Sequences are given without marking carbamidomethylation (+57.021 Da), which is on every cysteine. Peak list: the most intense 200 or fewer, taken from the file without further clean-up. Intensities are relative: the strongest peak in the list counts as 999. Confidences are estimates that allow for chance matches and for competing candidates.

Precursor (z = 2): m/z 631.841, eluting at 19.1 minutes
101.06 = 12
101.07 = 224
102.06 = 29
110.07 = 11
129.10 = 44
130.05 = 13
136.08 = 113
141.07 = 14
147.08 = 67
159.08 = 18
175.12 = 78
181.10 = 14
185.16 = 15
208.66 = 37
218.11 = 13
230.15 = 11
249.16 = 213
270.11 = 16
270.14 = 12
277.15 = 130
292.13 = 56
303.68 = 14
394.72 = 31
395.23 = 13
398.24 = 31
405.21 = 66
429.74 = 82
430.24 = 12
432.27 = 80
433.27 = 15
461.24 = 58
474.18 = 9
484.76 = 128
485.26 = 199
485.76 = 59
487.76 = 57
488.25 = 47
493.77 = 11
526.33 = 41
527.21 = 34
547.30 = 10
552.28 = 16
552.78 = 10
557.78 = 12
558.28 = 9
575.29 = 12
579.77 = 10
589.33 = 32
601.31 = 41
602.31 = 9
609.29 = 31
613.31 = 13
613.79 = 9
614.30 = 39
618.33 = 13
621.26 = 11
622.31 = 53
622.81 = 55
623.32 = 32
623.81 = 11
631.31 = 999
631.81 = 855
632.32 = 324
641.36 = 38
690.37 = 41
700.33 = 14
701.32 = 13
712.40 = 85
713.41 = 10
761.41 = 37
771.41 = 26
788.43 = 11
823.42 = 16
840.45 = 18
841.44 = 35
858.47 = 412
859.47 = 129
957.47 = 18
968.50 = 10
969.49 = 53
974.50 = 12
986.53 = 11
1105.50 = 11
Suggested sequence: LYQPATKKDAQ
Posterior probability: 0.99
Modified residues: none; Chemical formula: C56H91N15O18; Monoisotopic mass: 1261.6667 Da; Backbone bonds with an ion: 9 of 10; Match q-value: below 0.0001
Peak labels: 147.08 (y1+) | 218.11 (y2+) | 461.24 (y4+) | 589.33 (y5+) | 690.37 (y6+) | 761.41 (y7+) | 858.47 (y8+) | 429.74 (y8++) | 986.53 (y9+) | 493.77 (y9++) | 575.29 (y10++) | 277.15 (b2+) | 405.21 (b3+) | 130.05 (y1-NH3+) | 840.45 (y8-H2O+) | 841.44 (y8-NH3+) | 968.50 (y9-H2O+) | 969.49 (y9-NH3+) | 484.76 (y9-H2O++) | 485.26 (y9-NH3++) | 249.16 (a2+) | 230.15 (int. TK) | 270.14 (int. PAT) | 292.13 (int. YQ) | 398.24 (int. PATK) | 526.33 (int. PATKK) | 641.36 (int. PATKKD) | 101.07 (Imm-Q) | 136.08 (Imm-Y) | 430.24 (y8++ isotope) | 485.76 (y9-NH3++ isotope) | 859.47 (y8+ isotope)

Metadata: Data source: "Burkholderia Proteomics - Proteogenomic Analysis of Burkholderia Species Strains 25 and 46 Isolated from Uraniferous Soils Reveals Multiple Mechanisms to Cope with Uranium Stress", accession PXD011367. Organism(s): Burkholderia sp. H5.7(2011). Sample details: strain: SRS-46; genome: SAMN08567954; material: cells; treatment: uranyl nitrate; dose: 1000 µM uranium; time: 1 day; medium: 4 M medium with 0.04% yeast extract. Digest: trypsin. Mass spectrometer: Q Exactive.